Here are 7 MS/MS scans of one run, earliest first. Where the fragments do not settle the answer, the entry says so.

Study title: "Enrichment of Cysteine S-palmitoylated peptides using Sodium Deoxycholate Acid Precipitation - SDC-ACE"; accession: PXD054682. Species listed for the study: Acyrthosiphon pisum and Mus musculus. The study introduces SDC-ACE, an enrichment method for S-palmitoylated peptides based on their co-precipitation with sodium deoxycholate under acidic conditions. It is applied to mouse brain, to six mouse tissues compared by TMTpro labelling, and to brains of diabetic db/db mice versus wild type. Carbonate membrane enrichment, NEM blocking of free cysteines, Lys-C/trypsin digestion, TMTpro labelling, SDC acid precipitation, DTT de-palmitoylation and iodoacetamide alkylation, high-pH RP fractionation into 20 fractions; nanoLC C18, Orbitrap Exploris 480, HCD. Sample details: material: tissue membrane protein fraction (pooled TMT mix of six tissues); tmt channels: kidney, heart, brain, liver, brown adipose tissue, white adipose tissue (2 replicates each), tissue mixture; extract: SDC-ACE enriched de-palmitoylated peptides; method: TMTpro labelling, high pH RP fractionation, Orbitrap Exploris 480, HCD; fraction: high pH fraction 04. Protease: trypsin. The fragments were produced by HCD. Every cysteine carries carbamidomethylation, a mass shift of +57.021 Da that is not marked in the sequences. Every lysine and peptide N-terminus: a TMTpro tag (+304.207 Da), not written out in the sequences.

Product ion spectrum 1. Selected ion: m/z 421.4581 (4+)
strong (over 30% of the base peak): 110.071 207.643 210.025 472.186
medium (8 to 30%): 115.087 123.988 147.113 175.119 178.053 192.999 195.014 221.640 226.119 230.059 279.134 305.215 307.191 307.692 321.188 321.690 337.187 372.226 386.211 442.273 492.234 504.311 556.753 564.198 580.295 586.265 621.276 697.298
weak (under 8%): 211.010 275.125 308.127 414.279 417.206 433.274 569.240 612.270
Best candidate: HEECSRPHNGR (99%)
Error: +0.3 ppm; From protein: THO complex subunit 6 homolog (Thoc6, Q5U4D9); Location: 211-221; Measured neutral mass: 1681.803 Da
Fragment ions: 110.071 is H immonium; 621.276 is y10++; 442.273 is b1; 580.295 is y5; 556.753 is y9++; 492.234 is y8++; 221.640 is b1++; 305.215 is cleaved tag; 175.119 is y1; 612.270 is y10-H2O++; 414.279 is a1; 417.206 is prec-NH3++++

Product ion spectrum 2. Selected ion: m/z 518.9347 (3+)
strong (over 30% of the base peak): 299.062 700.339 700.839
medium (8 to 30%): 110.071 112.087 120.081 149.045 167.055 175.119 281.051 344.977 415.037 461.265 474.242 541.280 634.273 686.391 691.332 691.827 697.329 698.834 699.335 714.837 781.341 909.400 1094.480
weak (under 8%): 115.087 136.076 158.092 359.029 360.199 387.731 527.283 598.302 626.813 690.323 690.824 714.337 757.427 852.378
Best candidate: RGQGAFCNGQR (99%)
Error: +1.1 ppm; From protein: Inositol monophosphatase 2 (Impa2, Q91UZ5); Location: 148-158; Measured neutral mass: 1553.782 Da
Fragment ions: 175.119 is y1; 120.081 is F immonium; 1094.480 is y10; 634.273 is y5; 781.341 is y6; 909.400 is y8; 686.391 is b4-NH3; 461.265 is b6++; 474.242 is y4; 541.280 is b7++; 112.087 is R-NH3 immonium; 852.378 is y7; 598.302 is b8++; 757.427 is b5-NH3; 158.092 is y1-NH3; 626.813 is b9++; 387.731 is b5++; 360.199 is y3

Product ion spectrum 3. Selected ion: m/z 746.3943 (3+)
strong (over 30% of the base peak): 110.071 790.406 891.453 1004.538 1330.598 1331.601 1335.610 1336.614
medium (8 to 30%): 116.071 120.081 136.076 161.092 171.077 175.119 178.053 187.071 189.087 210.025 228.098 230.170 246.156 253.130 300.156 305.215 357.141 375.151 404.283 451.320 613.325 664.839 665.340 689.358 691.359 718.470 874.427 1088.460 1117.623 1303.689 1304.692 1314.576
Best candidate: AGEEHYNCISALHK (60%) / something unlisted (40%)
Measured neutral mass: 2236.161 Da
Fragment ions: 110.071 is H immonium; 451.320 is y1; 136.076 is Y immonium; 305.215 is cleaved tag; 691.359 is b4

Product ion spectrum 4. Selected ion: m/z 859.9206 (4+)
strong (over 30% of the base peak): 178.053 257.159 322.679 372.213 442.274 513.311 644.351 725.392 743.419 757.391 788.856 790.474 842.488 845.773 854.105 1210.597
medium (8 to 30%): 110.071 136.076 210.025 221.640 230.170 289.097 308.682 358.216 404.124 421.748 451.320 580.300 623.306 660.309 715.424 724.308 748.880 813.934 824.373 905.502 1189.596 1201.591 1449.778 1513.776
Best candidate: HAMVVCQDTDDAYIPLNHM[Oxidation]DPNQK (99%)
Error: +0.8 ppm; From protein: 2-oxoadipate dehydrogenase complex component E1 (Dhtkd1, A2ATU0); Location: 606-629; Measured neutral mass: 3435.653 Da
Fragment ions: 790.474 is y4; 743.419 is b4; 757.391 is y10++; 322.679 is b3++; 644.351 is b3; 372.213 is b4++; 842.488 is b5; 257.159 is b2++; 725.392 is y10-CH4SO++; 513.311 is b2; 442.274 is b1; 788.856 is b11++; 451.320 is y1; 905.502 is y5; 1449.778 is y10-CH4SO; 110.071 is H immonium; 1513.776 is y10; 136.076 is Y immonium; 421.748 is b5++; 623.306 is b8++; 404.124 is int(CQD); 724.308 is int(PLNHM[Oxidation]D); 824.373 is b12++; 1189.596 is y7; 221.640 is b1++; 715.424 is a4; 748.880 is y10-NH3++; 289.097 is int(CQ); 813.934 is y11++

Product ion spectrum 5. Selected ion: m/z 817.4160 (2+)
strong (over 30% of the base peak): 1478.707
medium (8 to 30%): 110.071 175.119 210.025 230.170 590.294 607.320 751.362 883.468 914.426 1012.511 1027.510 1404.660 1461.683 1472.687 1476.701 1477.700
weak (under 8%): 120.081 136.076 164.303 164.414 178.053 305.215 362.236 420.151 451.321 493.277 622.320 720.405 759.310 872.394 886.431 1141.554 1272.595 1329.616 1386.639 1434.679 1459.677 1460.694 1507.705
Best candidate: GMEEYIPSTFR (99%)
Error: +2.0 ppm; From protein: N-acetyltransferase 8F1 (Nat8f1, Q9JIZ0); Location: 24-34; Measured neutral mass: 1632.817 Da
Fragment ions: 914.426 is b5; 751.362 is b4; 607.320 is y5; 1027.510 is b6; 175.119 is y1; 883.468 is y7; 590.294 is y5-NH3; 1012.511 is y8; 136.076 is Y immonium; 120.081 is F immonium; 622.320 is b3; 886.431 is a5; 720.405 is y6; 1141.554 is y9; 362.236 is b1; 305.215 is cleaved tag; 1272.595 is y10; 493.277 is b2

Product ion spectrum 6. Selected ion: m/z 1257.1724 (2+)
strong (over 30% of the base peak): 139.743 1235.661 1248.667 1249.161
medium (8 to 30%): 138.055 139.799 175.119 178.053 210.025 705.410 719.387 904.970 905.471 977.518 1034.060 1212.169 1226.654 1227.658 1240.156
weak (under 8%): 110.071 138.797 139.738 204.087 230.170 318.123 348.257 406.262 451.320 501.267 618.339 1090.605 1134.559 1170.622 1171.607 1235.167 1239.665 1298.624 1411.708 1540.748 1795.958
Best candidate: TGLEIREIYGQTETGLICR (90%)
Error: +0.9 ppm; From protein: Acyl-coenzyme A synthetase ACSM2, mitochondrial (Acsm2, Q8K0L3); Location: 354-372; Measured neutral mass: 2512.330 Da
Fragment ions: 1249.161 is prec-NH3++ iso1; 1248.667 is prec-NH3++; 175.119 is y1; 719.387 is y6; 705.410 is b4; 904.970 is y15++; 318.123 is y2-NH3; 406.262 is b1; 618.339 is y5; 1134.559 is y10

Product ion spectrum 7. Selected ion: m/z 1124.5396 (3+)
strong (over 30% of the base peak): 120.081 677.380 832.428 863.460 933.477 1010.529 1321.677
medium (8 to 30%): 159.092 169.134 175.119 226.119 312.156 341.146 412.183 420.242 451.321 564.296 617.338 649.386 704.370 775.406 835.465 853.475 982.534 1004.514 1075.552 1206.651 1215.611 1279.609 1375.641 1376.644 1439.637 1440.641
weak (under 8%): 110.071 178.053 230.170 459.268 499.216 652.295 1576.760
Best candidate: DSGLWFPVDPGADASLCGM[Oxidation]AATGASGTNAVR (99%)
Error: +2.6 ppm; From protein: Probable D-lactate dehydrogenase, mitochondrial (Ldhd, Q7TNG8); Location: 149-179; Measured neutral mass: 3370.597 Da
Fragment ions: 1010.529 is b6; 863.460 is b5; 677.380 is b4; 933.477 is y10; 832.428 is y9; 1321.677 is b9; 120.081 is F immonium; 1004.514 is y11; 341.146 is int(DPGA); 312.156 is int(PVD); 704.370 is y7; 1075.552 is y12; 175.119 is y1; 835.465 is a5; 159.092 is W immonium; 1215.611 is y14-CH4SO; 1376.644 is y15-CH4SO iso1; 1375.641 is y15-CH4SO; 982.534 is a6; 649.386 is a4; 564.296 is b3; 617.338 is y6; 1206.651 is b8; 420.242 is b1; 412.183 is int(PGADA); 1440.641 is y15 iso1; 775.406 is y8; 1279.609 is y14; 1439.637 is y15; 226.119 is int(PGA); 459.268 is y4; 499.216 is int(PGADAS)